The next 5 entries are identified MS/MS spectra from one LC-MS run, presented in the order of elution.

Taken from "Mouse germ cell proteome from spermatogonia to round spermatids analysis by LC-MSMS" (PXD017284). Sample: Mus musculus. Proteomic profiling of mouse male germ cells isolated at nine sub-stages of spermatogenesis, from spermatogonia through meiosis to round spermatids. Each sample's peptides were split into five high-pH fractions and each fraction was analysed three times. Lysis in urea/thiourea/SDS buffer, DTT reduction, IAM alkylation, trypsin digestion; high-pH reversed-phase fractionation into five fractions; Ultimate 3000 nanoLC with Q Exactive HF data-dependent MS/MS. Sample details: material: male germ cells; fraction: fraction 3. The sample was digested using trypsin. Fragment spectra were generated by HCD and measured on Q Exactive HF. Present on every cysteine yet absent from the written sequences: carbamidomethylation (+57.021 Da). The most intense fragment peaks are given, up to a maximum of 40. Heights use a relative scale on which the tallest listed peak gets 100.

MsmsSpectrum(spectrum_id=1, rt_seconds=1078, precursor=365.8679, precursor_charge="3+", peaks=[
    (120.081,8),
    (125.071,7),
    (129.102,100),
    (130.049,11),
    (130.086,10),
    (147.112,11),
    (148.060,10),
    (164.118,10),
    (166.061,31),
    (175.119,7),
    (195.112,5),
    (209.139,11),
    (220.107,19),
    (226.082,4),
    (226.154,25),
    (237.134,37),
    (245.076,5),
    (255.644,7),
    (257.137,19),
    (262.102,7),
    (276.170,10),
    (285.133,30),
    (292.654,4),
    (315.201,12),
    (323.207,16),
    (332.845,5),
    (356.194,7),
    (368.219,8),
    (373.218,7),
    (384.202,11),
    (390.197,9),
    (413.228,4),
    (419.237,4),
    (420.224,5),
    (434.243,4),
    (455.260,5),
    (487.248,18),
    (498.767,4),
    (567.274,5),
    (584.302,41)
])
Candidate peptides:
- VHFKPPKNE (0.99)
Modified residues: none
Intensity explained: 37%
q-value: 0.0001
Species: Mus musculus
Observed mass: 1094.582 Da
Peak labels:
ion	m/z
y5	584.302
b2	237.134
y4	487.248
int KPP	323.207
b3	384.202
y1-H2O	130.049
a2	209.139
y1	148.060
y3	390.197
F immonium	120.081
y2	262.102
y8³⁺	332.845
y2-NH3	245.076
y5-NH3	567.274
y8²⁺	498.767
int HFK	413.228
y5²⁺	292.654

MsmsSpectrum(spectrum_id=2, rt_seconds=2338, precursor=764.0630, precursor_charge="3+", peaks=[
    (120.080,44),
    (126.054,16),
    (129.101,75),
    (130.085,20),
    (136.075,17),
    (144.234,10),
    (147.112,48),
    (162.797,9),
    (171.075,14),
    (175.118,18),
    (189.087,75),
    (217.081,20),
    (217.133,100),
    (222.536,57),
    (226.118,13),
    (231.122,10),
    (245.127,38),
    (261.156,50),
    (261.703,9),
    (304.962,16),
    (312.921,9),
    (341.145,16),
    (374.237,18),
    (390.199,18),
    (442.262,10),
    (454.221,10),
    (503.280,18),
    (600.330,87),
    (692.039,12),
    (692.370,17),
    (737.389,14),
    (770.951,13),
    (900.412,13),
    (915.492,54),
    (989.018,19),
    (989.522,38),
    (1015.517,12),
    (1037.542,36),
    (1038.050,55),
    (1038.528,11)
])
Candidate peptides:
- SEPFSTSLRPEPPKHPENIK (0.90)
Modified residues: none
Intensity explained: 58%
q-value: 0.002
Species: Mus musculus
Observed mass: 2289.167 Da
Peak labels:
ion	m/z
y5	600.330
a2	189.087
y1-H2O	129.101
y18²⁺+i	1038.050
y16²⁺	915.492
y1	147.112
F immonium	120.080
y17²⁺+i	989.522
y18²⁺	1037.542
b2	217.081
y1-NH3	130.085
y17²⁺	989.018
y4	503.280
y3	374.237
y18³⁺+i	692.370
int PEN	341.145
y6	737.389
y18³⁺	692.039

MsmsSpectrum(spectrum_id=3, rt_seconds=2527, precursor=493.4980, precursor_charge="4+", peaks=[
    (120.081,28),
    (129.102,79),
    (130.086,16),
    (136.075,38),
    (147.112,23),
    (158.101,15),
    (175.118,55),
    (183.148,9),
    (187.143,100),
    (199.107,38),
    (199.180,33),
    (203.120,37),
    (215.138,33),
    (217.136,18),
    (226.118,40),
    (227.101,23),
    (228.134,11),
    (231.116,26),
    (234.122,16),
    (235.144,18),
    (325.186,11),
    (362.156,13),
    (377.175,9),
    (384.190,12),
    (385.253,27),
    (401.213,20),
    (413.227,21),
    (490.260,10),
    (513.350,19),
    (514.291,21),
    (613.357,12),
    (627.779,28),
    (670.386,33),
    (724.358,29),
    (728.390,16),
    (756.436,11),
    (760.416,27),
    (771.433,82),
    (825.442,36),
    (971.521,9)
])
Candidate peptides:
- MVMIQDGPQNTGADKPLR (0.90)
Modified residues: none
Intensity explained: 18%
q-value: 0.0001
Species: Mus musculus
Observed mass: 1969.963 Da
Peak labels:
ion	m/z
y1	175.118
a2	203.120
y3	385.253
b2	231.116
y4	513.350
b3	362.156
y7	756.436
y9	971.521

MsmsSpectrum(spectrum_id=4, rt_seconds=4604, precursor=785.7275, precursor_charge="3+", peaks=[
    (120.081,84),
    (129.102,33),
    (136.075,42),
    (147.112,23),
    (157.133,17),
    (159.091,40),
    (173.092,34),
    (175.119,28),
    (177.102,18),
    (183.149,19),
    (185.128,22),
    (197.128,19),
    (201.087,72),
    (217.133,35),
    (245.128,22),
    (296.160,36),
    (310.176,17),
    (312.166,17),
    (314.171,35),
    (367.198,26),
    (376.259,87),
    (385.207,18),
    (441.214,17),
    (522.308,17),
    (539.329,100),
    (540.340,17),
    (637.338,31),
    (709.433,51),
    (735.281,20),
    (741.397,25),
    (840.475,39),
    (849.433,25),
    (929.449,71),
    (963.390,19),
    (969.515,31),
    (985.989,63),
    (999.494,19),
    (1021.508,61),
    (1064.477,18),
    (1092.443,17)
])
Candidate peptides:
- EALALCTDRDLQEMGIPLGPR (0.99)
Modified residues: only the fixed ones
Intensity explained: 57%
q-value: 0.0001
Species: Mus musculus
Observed mass: 2354.161 Da
Peak labels:
ion	m/z
y5	539.329
b2	201.087
y16²⁺	929.449
y17²⁺	985.989
y18²⁺	1021.508
y7	709.433
y8	840.475
b3-H2O	296.160
b3	314.171
a2	173.092
y9	969.515
y1	175.119
b4-H2O	367.198
y15²⁺	849.433
y13²⁺	741.397
int AL	185.128
b4	385.207
int AL-CO	157.133
y5-NH3	522.308
y3-NH3	312.166

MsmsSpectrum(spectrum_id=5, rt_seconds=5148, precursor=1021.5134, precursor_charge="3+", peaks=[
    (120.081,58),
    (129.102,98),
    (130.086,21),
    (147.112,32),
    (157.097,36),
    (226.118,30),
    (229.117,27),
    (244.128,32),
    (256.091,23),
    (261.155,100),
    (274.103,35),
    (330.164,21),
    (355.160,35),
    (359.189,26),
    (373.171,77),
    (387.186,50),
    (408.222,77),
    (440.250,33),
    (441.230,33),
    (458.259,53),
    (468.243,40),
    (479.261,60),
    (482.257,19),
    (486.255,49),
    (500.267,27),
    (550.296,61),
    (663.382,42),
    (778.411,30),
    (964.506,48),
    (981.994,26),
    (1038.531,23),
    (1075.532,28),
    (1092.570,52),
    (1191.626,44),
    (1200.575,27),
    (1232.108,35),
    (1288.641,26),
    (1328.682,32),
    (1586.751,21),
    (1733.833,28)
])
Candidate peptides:
- VGTDLLEEEITKFEEHVQSVDIAAFNK picked at isotope +1 (0.90)
Modified residues: none
Intensity explained: 90%
Observed mass: 3061.518 Da (M+1 peak)
Peak labels:
ion	m/z
y2	261.155
a2	129.102
y3	408.222
b4	373.171
y5	550.296
y4	479.261
F immonium	120.081
a5	458.259
y10	1092.570
int GTDL	387.186
b5	486.255
y9	964.506
y11	1191.626
y6	663.382
b5-H2O	468.243
b2	157.097
int GTD	274.103
b4-H2O	355.160
y21²⁺	1232.108
b12	1328.682
y2-NH3	244.128
y1	147.112
y7	778.411
b15	1733.833
y10-NH3	1075.532
b11	1200.575
int DL	229.117
y22²⁺	1288.641
y17²⁺	981.994
int GTD-H2O	256.091
y18²⁺	1038.531
y1-NH3	130.086
y14	1586.751
int TDL	330.164